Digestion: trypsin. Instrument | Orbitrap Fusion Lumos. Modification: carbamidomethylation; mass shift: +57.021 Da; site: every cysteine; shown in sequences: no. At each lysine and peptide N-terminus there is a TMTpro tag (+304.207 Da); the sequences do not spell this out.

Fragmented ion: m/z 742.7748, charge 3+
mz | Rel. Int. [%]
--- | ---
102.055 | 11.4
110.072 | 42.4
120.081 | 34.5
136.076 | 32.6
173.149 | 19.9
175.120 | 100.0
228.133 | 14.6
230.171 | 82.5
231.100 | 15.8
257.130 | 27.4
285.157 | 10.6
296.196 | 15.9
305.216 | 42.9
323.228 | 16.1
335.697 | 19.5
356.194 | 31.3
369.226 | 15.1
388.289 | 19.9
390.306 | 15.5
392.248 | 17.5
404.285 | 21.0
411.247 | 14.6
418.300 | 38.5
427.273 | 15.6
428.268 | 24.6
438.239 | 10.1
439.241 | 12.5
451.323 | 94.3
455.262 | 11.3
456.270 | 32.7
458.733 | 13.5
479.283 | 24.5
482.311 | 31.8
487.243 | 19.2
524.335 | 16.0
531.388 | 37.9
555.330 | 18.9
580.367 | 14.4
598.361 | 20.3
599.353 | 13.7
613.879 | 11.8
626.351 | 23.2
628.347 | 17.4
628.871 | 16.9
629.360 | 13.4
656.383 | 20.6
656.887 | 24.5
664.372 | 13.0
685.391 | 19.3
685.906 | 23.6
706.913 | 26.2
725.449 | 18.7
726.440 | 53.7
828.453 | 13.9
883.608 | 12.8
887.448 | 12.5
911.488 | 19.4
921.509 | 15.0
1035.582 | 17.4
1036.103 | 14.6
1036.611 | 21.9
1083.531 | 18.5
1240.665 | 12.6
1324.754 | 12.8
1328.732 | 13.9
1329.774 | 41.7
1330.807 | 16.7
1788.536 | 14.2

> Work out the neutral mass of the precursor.
It is 2225.303 Da, since (m/z − 1.00728) × 3 gives that value.

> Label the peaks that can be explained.
120.081 immonium F, 305.216 cleaved tag, 392.248 b1, 451.323 y1, 479.283 b2, 598.361 a3, 626.351 b3, 911.488 b6, 1083.531 b8

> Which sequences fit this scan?
SSFIGDGDIFKK (secure, 99%)

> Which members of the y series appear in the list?
y1.

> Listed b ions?
b1, b2, b3, b6 and b8.